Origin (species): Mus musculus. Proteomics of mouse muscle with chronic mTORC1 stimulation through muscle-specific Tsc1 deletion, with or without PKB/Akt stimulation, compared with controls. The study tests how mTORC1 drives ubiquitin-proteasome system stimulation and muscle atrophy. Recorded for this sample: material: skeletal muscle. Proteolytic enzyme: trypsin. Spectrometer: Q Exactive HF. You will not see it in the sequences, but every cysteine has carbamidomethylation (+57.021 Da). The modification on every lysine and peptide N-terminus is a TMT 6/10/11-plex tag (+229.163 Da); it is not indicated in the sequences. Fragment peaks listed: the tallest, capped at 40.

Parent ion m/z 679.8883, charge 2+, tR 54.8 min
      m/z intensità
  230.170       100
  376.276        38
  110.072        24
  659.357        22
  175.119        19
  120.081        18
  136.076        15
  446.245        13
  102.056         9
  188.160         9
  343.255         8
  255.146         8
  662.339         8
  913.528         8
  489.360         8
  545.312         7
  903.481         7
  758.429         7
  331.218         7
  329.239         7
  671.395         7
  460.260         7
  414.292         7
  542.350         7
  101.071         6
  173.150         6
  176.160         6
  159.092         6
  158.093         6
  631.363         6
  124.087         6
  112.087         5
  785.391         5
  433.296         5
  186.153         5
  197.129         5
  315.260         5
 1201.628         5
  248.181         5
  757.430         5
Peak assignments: 175.119 is y1 +R, 913.528 is y8, 331.218 is b1 +T, 446.245 is b2 +D, 545.312 is b3 +V, 659.357 is b4 +N, 903.481 is b6 +PF, 158.093 is y1-NH3, 255.146 is y2-NH3, 631.363 is a4, 112.087 is imm R-NH3, 120.081 is imm F, 230.170 is intact tag
Possible identities:
  TDVNPFLAPR - 0.99
Calculated mass: 1357.7557 Da
Precursor error: +4.7 ppm
Intensity explained: 50%
Bonds covered: 6 of 9
Source protein: Thyroid hormone receptor interactor 11 (Trip11, B2RY51)
Stretches of unproven order: P5-F6, L7-P9